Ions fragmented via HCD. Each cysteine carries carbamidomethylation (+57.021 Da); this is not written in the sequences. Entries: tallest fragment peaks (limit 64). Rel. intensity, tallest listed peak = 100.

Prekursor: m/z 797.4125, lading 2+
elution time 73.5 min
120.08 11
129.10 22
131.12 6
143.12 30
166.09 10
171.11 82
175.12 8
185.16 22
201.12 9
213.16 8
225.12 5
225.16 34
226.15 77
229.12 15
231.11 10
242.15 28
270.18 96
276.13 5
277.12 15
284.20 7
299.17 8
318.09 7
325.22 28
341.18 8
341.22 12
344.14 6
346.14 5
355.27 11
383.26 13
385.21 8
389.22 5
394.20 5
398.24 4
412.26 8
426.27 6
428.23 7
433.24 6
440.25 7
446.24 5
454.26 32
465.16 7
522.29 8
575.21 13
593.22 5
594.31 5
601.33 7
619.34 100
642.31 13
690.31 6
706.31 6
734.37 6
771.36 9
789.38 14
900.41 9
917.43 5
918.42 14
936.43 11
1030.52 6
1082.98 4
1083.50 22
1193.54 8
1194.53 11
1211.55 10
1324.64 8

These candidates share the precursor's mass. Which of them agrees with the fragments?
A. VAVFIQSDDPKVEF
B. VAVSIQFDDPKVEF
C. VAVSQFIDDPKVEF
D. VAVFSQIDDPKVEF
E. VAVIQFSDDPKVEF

Pick E, VAVIQFSDDPKVEF.

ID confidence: firm
Labelled peaks: 120.08: imm. F; 143.12: a2; 166.09: y1; 171.11: b2; 185.16: int VI-28; 201.12: int VE-28; 213.16: int VI; 226.15: int PK; 229.12: int VE; 242.15: int IQ; 270.18: b3; 276.13: int QF; 277.12: y2-18; 284.20: int AVI; 318.09: int SDD; 325.22: int PKV; 341.18: int DPK; 341.22: int VIQ; 355.27: a4; 383.26: b4; 389.22: int IQF; 394.20: y3; 412.26: int AVIQ; 440.25: int DPKV; 454.26: int PKVE; 465.16: int FSDD; 522.29: y4; 601.33: y5-18; 619.34: y5; 734.37: y6; 918.42: y8-18; 936.43: y8; 1083.50: y9; 1193.54: y10-18; 1194.53: y10-17; 1211.55: y10; 1324.64: y11